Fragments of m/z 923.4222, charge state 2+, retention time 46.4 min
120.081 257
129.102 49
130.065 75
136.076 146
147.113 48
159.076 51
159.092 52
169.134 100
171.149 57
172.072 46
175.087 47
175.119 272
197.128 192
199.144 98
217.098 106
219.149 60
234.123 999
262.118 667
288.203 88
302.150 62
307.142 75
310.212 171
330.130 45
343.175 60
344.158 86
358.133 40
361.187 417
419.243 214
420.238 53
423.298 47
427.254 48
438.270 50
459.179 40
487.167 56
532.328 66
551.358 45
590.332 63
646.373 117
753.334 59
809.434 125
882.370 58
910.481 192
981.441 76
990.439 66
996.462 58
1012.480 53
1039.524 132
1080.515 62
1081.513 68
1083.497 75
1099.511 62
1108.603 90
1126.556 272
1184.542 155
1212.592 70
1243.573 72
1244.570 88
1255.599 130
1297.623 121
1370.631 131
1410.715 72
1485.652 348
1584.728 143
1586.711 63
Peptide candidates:
  NFVDDESETYNIMLR (confident)
Mods: none; Chemical formula: C79H120N20O29S; Calculated monoisotopic mass: 1844.8251 Da; Mass error: +2.6 ppm; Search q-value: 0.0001; Measured neutral mass: 1844.830 Da
Interpreted peaks:
120.081 257 imm F
129.102 49 n/a
130.065 75 n/a
136.076 146 imm Y
147.113 48 n/a
159.076 51 n/a
159.092 52 n/a
169.134 100 n/a
171.149 57 n/a
172.072 46 n/a
175.087 47 n/a
175.119 272 y1
197.128 192 n/a
199.144 98 n/a
217.098 106 n/a
219.149 60 n/a
234.123 999 a2
262.118 667 b2
288.203 88 y2
302.150 62 n/a
307.142 75 n/a
310.212 171 n/a
330.130 45 internal-VDD
343.175 60 b3-H2O
344.158 86 b3-NH3
358.133 40 n/a
361.187 417 b3
419.243 214 y3
420.238 53 n/a
423.298 47 n/a
427.254 48 n/a
438.270 50 n/a
459.179 40 n/a
487.167 56 n/a
532.328 66 y4
551.358 45 n/a
590.332 63 n/a
646.373 117 y5
753.334 59 n/a
809.434 125 y6
882.370 58 n/a
910.481 192 y7
981.441 76 n/a
990.439 66 n/a
996.462 58 n/a
1012.480 53 n/a
1039.524 132 y8
1080.515 62 n/a
1081.513 68 n/a
1083.497 75 n/a
1099.511 62 n/a
1108.603 90 n/a
1126.556 272 y9
1184.542 155 n/a
1212.592 70 n/a
1243.573 72 n/a
1244.570 88 n/a
1255.599 130 y10
1297.623 121 n/a
1370.631 131 y11
1410.715 72 n/a
1485.652 348 y12
1584.728 143 y13
1586.711 63 n/a
Looks chimeric with: GNADYILSGSYDGLIC(+57.02)K (2+), giving y1 = 147.113, b2 = 172.072, y2 = 307.142, b4 = 358.133, y5 = 590.332, y9 = 1012.480, y10 = 1099.511, y11 = 1212.592

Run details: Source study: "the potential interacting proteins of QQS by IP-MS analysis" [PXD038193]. Sample origin: Arabidopsis thaliana. Recorded for this sample: material: anthers; time: flower stage 12-15; genotype: wild type; extract: anti-FLAG immunoprecipitation. Proteolysis: trypsin. Note that the data were acquired on LTQ with HCD fragmentation.